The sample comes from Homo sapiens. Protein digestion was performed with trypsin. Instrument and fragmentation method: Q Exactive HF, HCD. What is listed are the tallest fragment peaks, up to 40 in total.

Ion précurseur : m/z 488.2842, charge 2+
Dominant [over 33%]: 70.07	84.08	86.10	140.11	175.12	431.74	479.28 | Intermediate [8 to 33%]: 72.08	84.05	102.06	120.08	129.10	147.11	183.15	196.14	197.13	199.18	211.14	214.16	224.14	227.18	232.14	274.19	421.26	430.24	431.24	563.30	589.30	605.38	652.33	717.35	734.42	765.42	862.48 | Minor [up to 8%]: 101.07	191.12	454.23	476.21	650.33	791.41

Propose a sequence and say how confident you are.
QLEK[Propionyl]FVR, 0.90

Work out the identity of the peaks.
- y1+, 175.12
- y2+, 274.19
- y3+, 421.26
- y4+, 605.38
- y5+, 734.42
- b2-H2O+, 224.14
- a1+, 101.07
- a2+, 214.16
- prec-H2O++, 479.28
- Imm-V, 72.08
- Imm-E-H2O, 84.05
- Imm-L/I, 86.10
- Imm-E, 102.06
- Imm-F, 120.08

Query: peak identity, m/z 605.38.
m/z 605.38 is y4+: the last 4 residues (KFVR), charge 1+.